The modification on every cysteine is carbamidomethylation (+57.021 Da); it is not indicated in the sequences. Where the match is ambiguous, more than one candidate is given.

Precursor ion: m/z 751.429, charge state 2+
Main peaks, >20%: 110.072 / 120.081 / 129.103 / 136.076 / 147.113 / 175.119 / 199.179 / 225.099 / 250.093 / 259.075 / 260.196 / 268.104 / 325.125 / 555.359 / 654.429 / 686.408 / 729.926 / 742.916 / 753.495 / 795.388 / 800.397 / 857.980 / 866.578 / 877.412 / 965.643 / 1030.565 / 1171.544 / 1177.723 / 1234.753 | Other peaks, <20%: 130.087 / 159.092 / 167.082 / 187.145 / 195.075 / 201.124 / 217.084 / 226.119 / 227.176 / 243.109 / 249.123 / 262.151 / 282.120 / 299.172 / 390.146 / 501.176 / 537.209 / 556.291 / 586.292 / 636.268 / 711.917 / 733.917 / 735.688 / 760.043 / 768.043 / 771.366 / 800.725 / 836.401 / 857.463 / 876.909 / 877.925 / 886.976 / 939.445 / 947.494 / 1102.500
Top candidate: [Carbamyl]-SHGPDVIVVGPLLR (almost certain)
Modified residues: carbamylation on the N-terminus
Monoisotopic mass: 1500.8413 Da
Source protein: Zinc finger transcription factor Trps1 (TRPS1, Q9UHF7)
Residues: 535-548
Protein's organism: Homo sapiens
Residues the ladder does not order: P4-D5, G10-L13
Matched peaks: y1 +R (175.119) | y5 (555.359) | y6 +V (654.429) | y7 +V (753.495) | y8 +I (866.578) | y9 +V (965.643) | y11 +PD (1177.723) | y12 +G (1234.753) | y13^2+ +H (686.408) | b2 +[Carbamyl]-SH (268.104) | b3 +G (325.125) | b5 +PD (537.209) | b6 +V (636.268) | b9 +IVV (947.494) | b2-H2O (250.093) | p-NH3^2+ (742.916) | internal LL-CO (199.179) | internal LL (227.176) | imm H (110.072)

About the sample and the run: The sample was sourced from Homo sapiens. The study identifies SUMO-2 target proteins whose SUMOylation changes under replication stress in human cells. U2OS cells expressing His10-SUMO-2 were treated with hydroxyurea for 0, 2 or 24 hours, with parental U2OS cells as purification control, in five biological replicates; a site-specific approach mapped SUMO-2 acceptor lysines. Recorded for this sample: strain: U2OS; treatment: hydroxyurea; time: 2 h; extract: His10-SUMO-2 conjugate purification (denaturing). Cleavage enzyme: trypsin. Fragmented using HCD.